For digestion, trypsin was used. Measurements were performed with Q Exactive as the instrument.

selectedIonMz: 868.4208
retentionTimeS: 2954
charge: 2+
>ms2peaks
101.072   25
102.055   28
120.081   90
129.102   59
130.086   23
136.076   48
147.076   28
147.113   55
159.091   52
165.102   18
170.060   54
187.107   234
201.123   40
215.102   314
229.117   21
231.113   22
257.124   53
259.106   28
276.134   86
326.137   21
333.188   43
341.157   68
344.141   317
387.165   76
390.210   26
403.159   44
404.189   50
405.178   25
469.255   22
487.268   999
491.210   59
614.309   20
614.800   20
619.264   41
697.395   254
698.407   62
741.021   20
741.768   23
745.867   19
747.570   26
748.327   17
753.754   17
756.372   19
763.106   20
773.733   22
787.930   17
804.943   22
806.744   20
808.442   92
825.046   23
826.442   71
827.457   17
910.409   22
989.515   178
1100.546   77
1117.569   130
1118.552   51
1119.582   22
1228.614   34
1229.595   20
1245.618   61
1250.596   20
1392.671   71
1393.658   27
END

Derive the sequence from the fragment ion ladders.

The uncharged mass of the precursor at m/z 868.4208 (2+) is 1734.827 Da.

y ions: C-terminus first, starting mass water plus a proton (19.018):
y1 147.113: +128.095 = K
y2 333.188: +186.075 = W
y3 390.210: +57.022 = G
y4 487.268: +97.058 = P
y6 697.395: +210.127 = tentatively L/I + P, order unknown
y7 826.442: +129.047 = E
y8 989.515: +163.073 = Y
y9 1117.569: +128.054 = Q
y10 1245.618: +128.049 = Q
y11 1392.671: +147.053 = F
From the final y ion to the whole peptide (MH+): 343.16 = a stretch of undetermined residues

b fragments, read from the N-terminus, starting with one proton (1.007):
b2 215.102: +214.095 = tentatively D + V, order unknown
b3 344.141: +129.039 = E
b4 491.210: +147.069 = F
b5 619.264: +128.054 = Q

That gives [214.095]EFQQYE[210.127]PGWK; these steps do not settle the rest.

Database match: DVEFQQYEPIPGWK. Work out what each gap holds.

214.095 Da is DV, whose residues add up to 214.095.
210.127 Da is PI, whose residues add up to 210.137.
Whole peptide: calculated 1734.825 Da, measured 1734.827.

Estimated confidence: near certain
Peak identities: 101.072 Imm-Q, 102.055 Imm-E, 120.081 Imm-F, 129.102 y(1)-H2O, 130.086 y(1)-NH3, 136.076 Imm-Y, 147.113 y(1), 159.091 Imm-W, 187.107 a(2), 201.123 internal VE-CO, 215.102 b(2), 229.117 internal VE, 257.124 internal QQ, 276.134 internal FQ, 326.137 b(3)-H2O, 333.188 y(2), 341.157 internal PGW, 344.141 b(3), 390.210 y(3), 404.189 internal FQQ, 469.255 y(4)-H2O, 487.268 y(4), 491.210 b(4), 614.309 y(10)-H2O++, 614.800 y(10)-NH3++, 619.264 b(5), 697.395 y(6), 808.442 y(7)-H2O, 826.442 y(7), 910.409 b(7), 989.515 y(8), 1100.546 y(9)-NH3, 1117.569 y(9), 1228.614 y(10)-NH3, 1245.618 y(10), 1392.671 y(11)